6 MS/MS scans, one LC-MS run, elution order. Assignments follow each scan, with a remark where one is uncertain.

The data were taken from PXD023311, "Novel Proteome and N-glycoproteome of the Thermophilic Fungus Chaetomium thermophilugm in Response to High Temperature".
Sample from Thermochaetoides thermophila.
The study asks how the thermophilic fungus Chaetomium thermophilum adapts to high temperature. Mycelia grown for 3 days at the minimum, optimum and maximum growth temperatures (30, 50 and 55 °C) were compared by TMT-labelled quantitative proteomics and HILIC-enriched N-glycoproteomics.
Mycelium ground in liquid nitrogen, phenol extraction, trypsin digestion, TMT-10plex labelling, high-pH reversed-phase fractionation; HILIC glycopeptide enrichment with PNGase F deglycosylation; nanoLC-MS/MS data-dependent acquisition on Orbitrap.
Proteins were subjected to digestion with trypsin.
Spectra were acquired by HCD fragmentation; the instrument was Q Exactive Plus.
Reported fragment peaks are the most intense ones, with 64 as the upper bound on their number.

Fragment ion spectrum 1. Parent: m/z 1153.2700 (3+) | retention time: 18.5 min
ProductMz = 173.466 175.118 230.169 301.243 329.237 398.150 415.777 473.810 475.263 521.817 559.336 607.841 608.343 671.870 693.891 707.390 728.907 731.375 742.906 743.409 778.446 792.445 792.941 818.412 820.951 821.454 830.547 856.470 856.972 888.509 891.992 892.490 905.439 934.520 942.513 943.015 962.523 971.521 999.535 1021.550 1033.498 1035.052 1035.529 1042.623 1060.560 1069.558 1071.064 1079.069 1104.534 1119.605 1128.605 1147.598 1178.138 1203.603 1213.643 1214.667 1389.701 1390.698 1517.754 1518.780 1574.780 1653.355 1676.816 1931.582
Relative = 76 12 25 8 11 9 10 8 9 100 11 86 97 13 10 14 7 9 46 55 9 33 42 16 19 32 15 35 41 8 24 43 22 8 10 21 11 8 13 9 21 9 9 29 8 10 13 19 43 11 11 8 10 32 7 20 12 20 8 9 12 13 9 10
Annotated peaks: 175.118 = y1 | 475.263 = y4 | 731.375 = y6 | 818.412 = y7 | 905.439 = y8 | 1033.498 = y9 | 1104.534 = y10 | 1203.603 = y11 | 1389.701 = y13 | 1517.754 = y15 | 1574.780 = y16 | 329.237 = b1 | 830.547 = b4 | 415.777 = b4^2 | 1042.623 = b6 | 521.817 = b6^2 | 1069.558 = b21-17^2 | 1518.780 = b30-17^2 | 301.243 = a1 | 230.169 = tag ion | 1390.698 = y13 M+1
Best hit: [+229.1629]-VGSK[+229.1629]PN[+0.9840]GNGAAAVGAATGGASVVAQSSQQAQTR isolated at M+1 0.90

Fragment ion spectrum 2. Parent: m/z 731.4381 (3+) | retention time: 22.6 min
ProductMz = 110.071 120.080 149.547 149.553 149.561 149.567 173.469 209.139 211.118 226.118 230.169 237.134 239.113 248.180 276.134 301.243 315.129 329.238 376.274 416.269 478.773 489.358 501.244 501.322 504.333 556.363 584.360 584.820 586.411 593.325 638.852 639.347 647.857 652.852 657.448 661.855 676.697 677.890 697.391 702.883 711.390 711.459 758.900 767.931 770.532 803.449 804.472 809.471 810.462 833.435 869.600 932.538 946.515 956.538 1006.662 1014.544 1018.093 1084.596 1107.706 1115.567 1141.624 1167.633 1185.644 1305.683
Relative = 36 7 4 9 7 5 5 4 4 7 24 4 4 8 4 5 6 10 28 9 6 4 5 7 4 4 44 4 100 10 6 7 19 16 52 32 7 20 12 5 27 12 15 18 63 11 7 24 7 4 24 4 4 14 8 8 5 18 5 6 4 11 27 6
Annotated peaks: 376.274 = y1 | 489.358 = y2 | 586.411 = y3 | 657.448 = y4 | 770.532 = y5 | 869.600 = y6 | 1006.662 = y7 | 1107.706 = y8 | 804.472 = y12^2 | 329.238 = b1 | 416.269 = b2 | 584.360 = b4 | 809.471 = b6 | 956.538 = b7 | 1084.596 = b8 | 1185.644 = b9 | 661.855 = b10^2 | 711.390 = b11^2 | 767.931 = b12^2 | 803.449 = b13^2 | 1167.633 = b9-18 | 1305.683 = b10-17 | 652.852 = b10-18^2 | 301.243 = a1 | 556.363 = a4 | 209.139 = int(HV-28) | 211.118 = int(TH-28) | 226.118 = int(PQ) | 237.134 = int(HV) | 239.113 = int(TH) | 276.134 = int(QF) | 501.244 = int(PQFQ) | 110.071 = imm H | 120.080 = imm F | 230.169 = tag ion
Best hit: [+229.1629]-VSPAPQFQTHVLAPIK[+229.1629] isolated at M+1 0.99

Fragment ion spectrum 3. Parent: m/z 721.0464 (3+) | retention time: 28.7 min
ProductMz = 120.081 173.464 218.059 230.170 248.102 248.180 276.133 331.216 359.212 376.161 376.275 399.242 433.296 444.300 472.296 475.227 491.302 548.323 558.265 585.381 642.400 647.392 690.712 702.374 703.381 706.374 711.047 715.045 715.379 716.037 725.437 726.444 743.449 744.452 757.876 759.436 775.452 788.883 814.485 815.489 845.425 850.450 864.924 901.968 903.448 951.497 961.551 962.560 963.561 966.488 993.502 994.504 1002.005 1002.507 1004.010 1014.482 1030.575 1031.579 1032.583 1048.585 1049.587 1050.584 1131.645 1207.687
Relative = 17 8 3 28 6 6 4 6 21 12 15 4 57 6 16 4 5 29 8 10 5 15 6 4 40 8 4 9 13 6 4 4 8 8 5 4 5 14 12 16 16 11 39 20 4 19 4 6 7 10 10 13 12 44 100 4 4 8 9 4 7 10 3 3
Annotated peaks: -
Best hit: not identified

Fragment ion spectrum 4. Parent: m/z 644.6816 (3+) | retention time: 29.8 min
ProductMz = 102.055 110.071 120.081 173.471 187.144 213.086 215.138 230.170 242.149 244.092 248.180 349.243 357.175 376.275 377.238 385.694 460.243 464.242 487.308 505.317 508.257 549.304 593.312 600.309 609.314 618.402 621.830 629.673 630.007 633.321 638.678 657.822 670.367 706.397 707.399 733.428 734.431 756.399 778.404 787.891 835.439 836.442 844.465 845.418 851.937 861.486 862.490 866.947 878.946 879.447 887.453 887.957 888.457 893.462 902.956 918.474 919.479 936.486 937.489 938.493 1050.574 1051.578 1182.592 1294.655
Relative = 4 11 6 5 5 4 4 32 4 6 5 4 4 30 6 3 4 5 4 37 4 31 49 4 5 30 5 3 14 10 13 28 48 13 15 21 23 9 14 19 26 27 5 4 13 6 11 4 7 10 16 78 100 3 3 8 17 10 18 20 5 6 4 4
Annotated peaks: -
Best hit: unassigned

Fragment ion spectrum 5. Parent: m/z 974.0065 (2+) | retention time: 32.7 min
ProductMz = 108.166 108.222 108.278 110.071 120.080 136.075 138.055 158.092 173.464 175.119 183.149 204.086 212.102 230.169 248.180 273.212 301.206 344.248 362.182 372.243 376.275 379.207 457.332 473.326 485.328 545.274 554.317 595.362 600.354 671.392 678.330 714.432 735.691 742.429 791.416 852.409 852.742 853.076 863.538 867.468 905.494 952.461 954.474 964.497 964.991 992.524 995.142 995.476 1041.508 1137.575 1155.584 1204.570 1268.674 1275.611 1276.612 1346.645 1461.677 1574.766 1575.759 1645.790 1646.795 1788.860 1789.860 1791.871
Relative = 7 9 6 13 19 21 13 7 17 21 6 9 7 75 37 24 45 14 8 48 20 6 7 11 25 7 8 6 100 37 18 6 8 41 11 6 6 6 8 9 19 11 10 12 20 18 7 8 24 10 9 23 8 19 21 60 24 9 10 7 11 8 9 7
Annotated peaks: 175.119 = y1 | 379.207 = y3 | 678.330 = y7 | 791.416 = y8 | 954.474 = y9 | 1041.508 = y10 | 1204.570 = y11 | 1275.611 = y12 | 1346.645 = y13 | 1461.677 = y14 | 1574.766 = y15 | 1645.790 = y16 | 301.206 = b1 | 372.243 = b2 | 485.328 = b3 | 600.354 = b4 | 671.392 = b5 | 742.429 = b6 | 905.494 = b7 | 992.524 = b8 | 1155.584 = b9 | 1268.674 = b10 | 158.092 = y1-17 | 362.182 = y3-17 | 1137.575 = b9-18 | 273.212 = a1 | 344.248 = a2 | 457.332 = a3 | 714.432 = a6 | 964.497 = p-18^2 | 964.991 = p-17^2 | 120.080 = imm F | 136.075 = imm Y | 230.169 = tag ion | 1276.612 = y12 M+1 | 1575.759 = y15 M+1 | 1646.795 = y16 M+1
Best hit: [+229.1629]-AALDAAYSYLGGNAFGR isolated at M+1 0.99

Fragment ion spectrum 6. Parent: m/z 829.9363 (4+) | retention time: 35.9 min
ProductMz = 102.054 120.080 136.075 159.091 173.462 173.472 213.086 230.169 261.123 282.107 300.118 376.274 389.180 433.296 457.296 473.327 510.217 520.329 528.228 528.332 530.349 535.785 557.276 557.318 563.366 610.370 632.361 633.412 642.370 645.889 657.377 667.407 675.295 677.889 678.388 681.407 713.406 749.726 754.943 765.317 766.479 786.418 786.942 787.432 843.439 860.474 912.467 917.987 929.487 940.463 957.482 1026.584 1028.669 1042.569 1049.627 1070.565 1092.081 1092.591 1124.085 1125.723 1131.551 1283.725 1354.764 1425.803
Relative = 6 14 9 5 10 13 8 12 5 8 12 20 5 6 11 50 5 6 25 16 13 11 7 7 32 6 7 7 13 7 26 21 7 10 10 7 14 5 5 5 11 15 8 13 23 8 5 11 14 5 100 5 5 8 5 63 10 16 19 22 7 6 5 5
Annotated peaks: 376.274 = y1 | 473.327 = y2 | 667.407 = y3 | 766.479 = y4 | 557.318 = y7^2 | 1283.725 = y9 | 642.370 = y9^2 | 1354.764 = y10 | 677.889 = y10^2 | 1425.803 = y11 | 713.406 = y11^2 | 786.942 = y12^2 | 860.474 = y13^2 | 917.987 = y14^2 | 1124.085 = y18^2 | 749.726 = y18^3 | 457.296 = b2 | 528.332 = b3 | 657.377 = b4 | 786.418 = b5 | 843.439 = b6 | 957.482 = b7 | 1070.565 = b8 | 1049.627 = y7-64 | 610.370 = y9-64^2 | 645.889 = y10-64^2 | 681.407 = y11-64^2 | 754.943 = y12-64^2 | 1092.081 = y18-64^2 | 940.463 = b7-17 | 929.487 = a7 | 1042.569 = a8 | 213.086 = int(PD) | 282.107 = int(PDS-18) | 300.118 = int(PDS) | 528.228 = int(PDSLD) | 675.295 = int(PDSLDF) | 102.054 = imm E | 120.080 = imm F | 230.169 = tag ion | 678.388 = y10^2 M+1 | 1092.591 = y18-64^2 M+1
Best hit: [+229.1629]-NIAEEGNIPDSLDFFAAGLSM[+15.9949]IVH[+57.0215]PK[+229.1629] 0.75